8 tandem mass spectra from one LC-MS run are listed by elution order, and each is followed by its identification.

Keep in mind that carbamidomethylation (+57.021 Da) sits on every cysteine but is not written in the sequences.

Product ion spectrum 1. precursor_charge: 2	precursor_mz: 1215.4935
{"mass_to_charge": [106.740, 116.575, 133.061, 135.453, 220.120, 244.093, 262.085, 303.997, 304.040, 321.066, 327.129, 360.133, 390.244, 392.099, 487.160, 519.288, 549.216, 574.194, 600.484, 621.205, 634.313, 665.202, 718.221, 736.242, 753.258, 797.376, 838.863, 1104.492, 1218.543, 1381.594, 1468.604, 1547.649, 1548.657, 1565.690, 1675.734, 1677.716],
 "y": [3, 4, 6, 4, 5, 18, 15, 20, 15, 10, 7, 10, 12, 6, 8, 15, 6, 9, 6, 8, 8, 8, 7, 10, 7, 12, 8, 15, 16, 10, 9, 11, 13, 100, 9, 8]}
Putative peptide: DQTCCAQPSYNSGYYDESRK with an M+1 precursor - 99%
Matched intensity: 73%
What each peak is: 244.09: b2, 262.09: internal TC, 321.07: internal CC, 327.13: b3-H2O, 360.13: internal CAQ, 390.24: y3, 487.16: b4-H2O, 519.29: y4, 634.31: y5, 665.20: b5, 718.22: b6-H2O, 736.24: b6, 797.38: y6, 838.86: y14-NH3 2+, 1104.49: y9, 1218.54: y10, 1381.59: y11, 1547.65: y13-H2O, 1548.66: y13-NH3, 1565.69: y13, 1675.73: y14-H2O

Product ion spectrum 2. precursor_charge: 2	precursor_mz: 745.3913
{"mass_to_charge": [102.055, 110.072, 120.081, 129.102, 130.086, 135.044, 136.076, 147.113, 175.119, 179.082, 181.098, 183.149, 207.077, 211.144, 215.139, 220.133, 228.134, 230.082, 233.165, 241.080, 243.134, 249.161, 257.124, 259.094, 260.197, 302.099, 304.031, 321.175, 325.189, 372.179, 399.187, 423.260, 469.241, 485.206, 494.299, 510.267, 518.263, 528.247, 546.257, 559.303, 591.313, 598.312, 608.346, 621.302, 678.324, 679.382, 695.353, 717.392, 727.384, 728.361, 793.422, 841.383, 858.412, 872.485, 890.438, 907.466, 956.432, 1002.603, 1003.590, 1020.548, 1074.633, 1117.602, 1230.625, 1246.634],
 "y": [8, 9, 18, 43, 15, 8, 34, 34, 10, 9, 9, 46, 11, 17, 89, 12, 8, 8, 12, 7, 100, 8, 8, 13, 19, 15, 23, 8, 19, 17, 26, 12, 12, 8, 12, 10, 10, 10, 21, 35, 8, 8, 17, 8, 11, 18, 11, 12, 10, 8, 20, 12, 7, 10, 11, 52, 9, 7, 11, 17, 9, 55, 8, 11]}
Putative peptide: IEEPINNANAYIK with an M+1 precursor - 99%
Matched intensity: 66%
What each peak is: 102.06: E immonium, 129.10: y1-H2O, 130.09: y1-NH3, 136.08: Y immonium, 147.11: y1, 183.15: internal PI-CO, 211.14: internal PI, 215.14: a2, 228.13: internal IN, 241.08: internal EE-H2O, 243.13: b2, 257.12: internal ANA, 259.09: internal EE, 260.20: y2, 325.19: internal PIN, 372.18: b3, 423.26: y3, 494.30: y4, 510.27: internal PINNA, 559.30: y10 2+, 591.31: y5-NH3, 608.35: y5, 679.38: y6, 793.42: y7, 890.44: y8-NH3, 907.47: y8, 1020.55: y9, 1117.60: y10, 1246.63: y11

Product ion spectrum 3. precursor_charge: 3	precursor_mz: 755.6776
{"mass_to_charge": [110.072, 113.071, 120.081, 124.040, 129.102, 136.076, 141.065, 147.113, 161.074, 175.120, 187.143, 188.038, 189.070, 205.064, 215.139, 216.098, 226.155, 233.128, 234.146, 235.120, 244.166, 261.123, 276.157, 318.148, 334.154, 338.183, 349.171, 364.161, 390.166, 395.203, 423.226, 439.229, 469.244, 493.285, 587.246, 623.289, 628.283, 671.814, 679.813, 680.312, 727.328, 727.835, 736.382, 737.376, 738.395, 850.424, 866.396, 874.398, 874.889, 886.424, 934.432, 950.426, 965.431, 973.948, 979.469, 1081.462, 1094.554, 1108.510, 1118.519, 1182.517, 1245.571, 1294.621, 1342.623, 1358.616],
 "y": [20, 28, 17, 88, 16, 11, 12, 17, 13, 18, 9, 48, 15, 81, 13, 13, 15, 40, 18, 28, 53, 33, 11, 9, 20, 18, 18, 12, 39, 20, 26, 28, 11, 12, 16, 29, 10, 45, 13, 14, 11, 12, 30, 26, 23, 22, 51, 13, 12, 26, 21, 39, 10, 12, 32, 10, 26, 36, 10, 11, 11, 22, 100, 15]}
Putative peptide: GM(+15.99)LGGTPYEPHEENPMLGYR with an M+1 precursor - 99%
Matched intensity: 43%
What each peak is: 110.07: H immonium, 136.08: Y immonium, 141.07: b2-CH4SO, 175.12: y1, 205.06: b2, 216.10: internal GGT, 318.15: b3, 338.18: y2, 364.16: internal EPH, 390.17: internal PYE, 395.20: y3, 469.24: b6-CH4SO, 623.29: y10 2+, 671.81: y11 2+, 727.33: y12-H2O 2+, 727.84: y12-H2O 2+ isotope, 736.38: y6, 850.42: y7, 866.40: y14 2+, 965.43: y17-NH3 2+, 973.95: y17 2+, 979.47: y8, 1108.51: y9, 1245.57: y10, 1342.62: y11

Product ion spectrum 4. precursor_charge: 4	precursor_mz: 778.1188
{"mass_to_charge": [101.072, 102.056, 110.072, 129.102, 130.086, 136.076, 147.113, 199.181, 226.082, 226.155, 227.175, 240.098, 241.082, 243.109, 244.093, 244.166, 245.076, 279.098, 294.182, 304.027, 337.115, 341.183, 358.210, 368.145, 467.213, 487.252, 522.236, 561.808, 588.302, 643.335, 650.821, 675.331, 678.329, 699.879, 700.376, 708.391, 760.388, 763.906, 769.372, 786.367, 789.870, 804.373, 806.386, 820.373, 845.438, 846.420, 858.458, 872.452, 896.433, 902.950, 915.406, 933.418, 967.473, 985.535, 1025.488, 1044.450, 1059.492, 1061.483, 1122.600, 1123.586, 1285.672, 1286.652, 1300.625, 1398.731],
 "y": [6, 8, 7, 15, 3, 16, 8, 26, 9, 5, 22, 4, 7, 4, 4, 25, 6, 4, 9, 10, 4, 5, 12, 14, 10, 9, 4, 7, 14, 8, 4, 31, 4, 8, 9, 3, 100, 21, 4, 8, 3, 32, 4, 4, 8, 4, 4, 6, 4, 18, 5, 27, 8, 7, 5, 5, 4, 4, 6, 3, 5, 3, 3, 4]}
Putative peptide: LLLDKCEIHYLQYDENQEESTENPK with an M+1 precursor - 99%
Matched intensity: 69%
What each peak is: 101.07: Q immonium, 102.06: E immonium, 110.07: H immonium, 129.10: y1-H2O, 130.09: y1-NH3, 136.08: Y immonium, 147.11: y1, 199.18: a2, 226.08: internal EN-H2O, 226.16: y2-H2O, 227.18: b2, 243.11: internal NQ, 244.09: internal EN, 244.17: y2, 245.08: internal DE, 279.10: internal YD, 341.18: y3-NH3, 358.21: y3, 467.21: y8 2+, 487.25: y4, 522.24: y9-H2O 2+, 561.81: b9 2+, 588.30: y5, 643.34: b10 2+, 675.33: y6, 699.88: b11 2+, 700.38: b11 2+ isotope, 763.91: b12 2+, 786.37: y7-H2O, 804.37: y7, 845.44: b13 2+, 872.45: b7, 902.95: b14 2+, 915.41: y8-H2O, 933.42: y8, 967.47: b15 2+, 985.54: b8, 1044.45: y9-NH3, 1061.48: y9, 1122.60: b9, 1285.67: b10, 1398.73: b11

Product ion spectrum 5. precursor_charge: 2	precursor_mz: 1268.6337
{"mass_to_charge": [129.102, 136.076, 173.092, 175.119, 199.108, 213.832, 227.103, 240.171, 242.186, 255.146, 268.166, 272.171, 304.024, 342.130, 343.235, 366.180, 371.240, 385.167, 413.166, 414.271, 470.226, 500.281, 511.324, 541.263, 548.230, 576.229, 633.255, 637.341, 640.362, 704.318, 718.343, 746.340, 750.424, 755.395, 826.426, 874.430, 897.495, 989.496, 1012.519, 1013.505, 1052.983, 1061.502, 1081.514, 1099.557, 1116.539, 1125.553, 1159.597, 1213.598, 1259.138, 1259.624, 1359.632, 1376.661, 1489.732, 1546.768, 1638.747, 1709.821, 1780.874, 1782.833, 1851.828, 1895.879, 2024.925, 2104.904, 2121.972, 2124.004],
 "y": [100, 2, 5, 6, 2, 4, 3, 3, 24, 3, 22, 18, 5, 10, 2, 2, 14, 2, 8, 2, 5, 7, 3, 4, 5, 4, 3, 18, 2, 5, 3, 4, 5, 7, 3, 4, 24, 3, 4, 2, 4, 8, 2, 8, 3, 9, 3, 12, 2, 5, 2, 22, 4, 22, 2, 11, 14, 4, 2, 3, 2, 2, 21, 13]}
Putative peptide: ATIKPEDAYGIYNSDFIHEVPR with an M+1 precursor - 99%
Matched intensity: 69%
What each peak is: 136.08: Y immonium, 173.09: b2, 175.12: y1, 199.11: internal PE-CO, 227.10: internal PE, 242.19: internal IK, 255.15: y2-NH3, 268.17: b3-H2O, 272.17: y2, 342.13: internal PED, 343.24: internal TIK, 366.18: internal HEV, 371.24: y3, 413.17: internal PEDA, 414.27: b4, 470.23: internal KPED, 500.28: y4, 511.32: b5, 576.23: internal PEDAY, 633.26: internal PEDAYG, 637.34: y5, 640.36: b6, 750.42: y6, 755.40: b7, 826.43: b8, 897.50: y7, 989.50: b9, 1012.52: y8, 1052.98: y18-NH3 2+, 1061.50: y18 2+, 1099.56: y9, 1116.54: y19-H2O 2+, 1125.55: y19 2+, 1159.60: b11, 1213.60: y10, 1259.14: precursor-H2O 2+, 1259.62: precursor-NH3 2+, 1359.63: y11-NH3, 1376.66: y11, 1489.73: y12, 1546.77: y13, 1638.75: b15, 1709.82: y14, 1780.87: y15, 1895.88: y16, 2024.93: y17, 2121.97: y18

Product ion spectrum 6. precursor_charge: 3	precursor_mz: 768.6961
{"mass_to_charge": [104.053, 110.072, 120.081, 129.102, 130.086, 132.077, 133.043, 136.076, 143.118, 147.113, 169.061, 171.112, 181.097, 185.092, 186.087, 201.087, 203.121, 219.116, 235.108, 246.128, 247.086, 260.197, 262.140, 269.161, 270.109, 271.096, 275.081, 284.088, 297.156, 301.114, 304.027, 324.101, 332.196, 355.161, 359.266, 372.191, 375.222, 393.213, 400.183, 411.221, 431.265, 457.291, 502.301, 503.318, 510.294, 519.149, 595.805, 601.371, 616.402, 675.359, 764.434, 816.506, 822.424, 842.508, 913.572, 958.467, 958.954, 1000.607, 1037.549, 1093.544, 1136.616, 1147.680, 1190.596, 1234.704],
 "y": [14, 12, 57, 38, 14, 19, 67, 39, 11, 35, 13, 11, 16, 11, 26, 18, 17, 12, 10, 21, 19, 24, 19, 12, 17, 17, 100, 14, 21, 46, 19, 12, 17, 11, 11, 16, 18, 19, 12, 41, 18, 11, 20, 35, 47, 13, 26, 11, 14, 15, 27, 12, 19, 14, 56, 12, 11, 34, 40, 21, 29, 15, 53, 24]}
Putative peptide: GGCIYCDNESFSPSLIKLDK with an M+1 precursor - 99%
Matched intensity: 41%
What each peak is: 120.08: F immonium, 129.10: y1-H2O, 130.09: y1-NH3, 133.04: C(cam) immonium, 136.08: Y immonium, 147.11: y1, 247.09: a3, 262.14: y2, 275.08: b3, 375.22: y3, 457.29: y8 2+, 503.32: y4, 519.15: internal CDNE, 616.40: y5, 913.57: y8, 958.47: y16 2+, 1000.61: y9, 1147.68: y10, 1234.70: y11

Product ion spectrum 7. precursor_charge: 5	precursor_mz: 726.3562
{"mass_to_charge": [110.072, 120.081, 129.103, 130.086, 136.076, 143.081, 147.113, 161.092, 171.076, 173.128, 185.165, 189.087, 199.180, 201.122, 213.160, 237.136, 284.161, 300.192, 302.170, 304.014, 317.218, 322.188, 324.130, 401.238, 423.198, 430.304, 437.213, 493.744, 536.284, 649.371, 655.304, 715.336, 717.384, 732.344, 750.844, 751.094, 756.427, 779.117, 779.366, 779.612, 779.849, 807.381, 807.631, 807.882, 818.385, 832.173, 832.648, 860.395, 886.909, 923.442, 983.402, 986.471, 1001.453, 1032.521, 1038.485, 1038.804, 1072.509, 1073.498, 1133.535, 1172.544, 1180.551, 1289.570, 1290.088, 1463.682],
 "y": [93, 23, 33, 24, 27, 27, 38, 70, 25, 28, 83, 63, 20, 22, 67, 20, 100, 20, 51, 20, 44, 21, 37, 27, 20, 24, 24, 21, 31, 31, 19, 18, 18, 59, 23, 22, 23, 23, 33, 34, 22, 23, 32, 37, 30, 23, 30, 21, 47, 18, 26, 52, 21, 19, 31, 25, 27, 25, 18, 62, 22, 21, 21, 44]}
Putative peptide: TSLVILGEHVSMSEGSGAVHTAPGHGEDDYYIGLK with an M+1 precursor - 99%
Matched intensity: 67%
What each peak is: 110.07: H immonium, 129.10: y1-H2O, 130.09: y1-NH3, 136.08: Y immonium, 147.11: y1, 161.09: a2, 171.08: b2-H2O, 173.13: internal SL-CO, 185.17: internal LV-CO, 189.09: b2, 201.12: internal SL, 213.16: internal LV, 237.14: internal HV, 284.16: b3-H2O, 300.19: y3-NH3, 302.17: b3, 317.22: y3, 324.13: internal GEH, 401.24: b4, 423.20: internal GEHV, 430.30: y4, 437.21: y11 3+, 493.74: y8 2+, 655.30: y11 2+, 715.34: y21 3+, 732.34: y13 2+, 756.43: y6, 818.39: y15 2+, 886.91: y16 2+, 986.47: y8, 1038.49: y30 3+, 1072.51: y21 2+, 1172.54: y10, 1180.55: y23 2+, 1289.57: y25 2+, 1463.68: y13

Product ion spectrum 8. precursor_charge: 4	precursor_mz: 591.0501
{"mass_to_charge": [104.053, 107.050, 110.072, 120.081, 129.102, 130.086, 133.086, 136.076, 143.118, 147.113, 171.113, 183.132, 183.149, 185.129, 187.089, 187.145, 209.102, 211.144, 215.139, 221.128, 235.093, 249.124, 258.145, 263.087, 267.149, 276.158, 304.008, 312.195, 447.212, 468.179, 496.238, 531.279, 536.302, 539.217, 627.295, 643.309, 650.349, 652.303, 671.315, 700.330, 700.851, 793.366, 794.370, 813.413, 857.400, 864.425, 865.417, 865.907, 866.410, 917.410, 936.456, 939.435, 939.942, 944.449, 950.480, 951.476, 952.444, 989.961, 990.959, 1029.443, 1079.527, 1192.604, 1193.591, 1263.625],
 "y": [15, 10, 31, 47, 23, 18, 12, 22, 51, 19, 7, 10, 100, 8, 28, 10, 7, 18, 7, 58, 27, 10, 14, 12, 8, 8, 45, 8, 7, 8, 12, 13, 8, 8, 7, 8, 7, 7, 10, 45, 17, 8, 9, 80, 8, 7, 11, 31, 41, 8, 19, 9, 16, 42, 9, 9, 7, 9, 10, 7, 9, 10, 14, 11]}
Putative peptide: GIPITFGSDAHALEHIGFGYEK with an M+2 precursor - 99%
Matched intensity: 67%
What each peak is: 110.07: H immonium, 120.08: F immonium, 129.10: y1-H2O, 130.09: y1-NH3, 136.08: Y immonium, 143.12: a2, 147.11: y1, 171.11: b2, 183.15: internal IP-CO, 185.13: internal AL, 187.15: internal IT-CO, 209.10: internal AH, 211.14: internal IP, 215.14: internal IT, 221.13: internal TF-CO, 249.12: internal TF, 258.15: y2-H2O, 276.16: y2, 496.24: y4, 643.31: y5, 700.33: y6, 700.85: y12 2+, 813.41: y7, 857.40: y16-NH3 2+, 865.91: y16 2+, 866.41: y16 2+ isotope, 939.44: y17 2+, 939.94: y17 2+ isotope, 950.48: y8, 951.48: y8 isotope, 989.96: y18 2+, 1079.53: y9, 1192.60: y10, 1263.63: y11

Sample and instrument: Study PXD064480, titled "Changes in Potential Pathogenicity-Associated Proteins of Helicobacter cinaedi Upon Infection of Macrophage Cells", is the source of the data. The material is from Helicobacter cinaedi CCUG 18818 = ATCC BAA-847. Peptides were generated by digestion with trypsin. The data come from Q Exactive HF.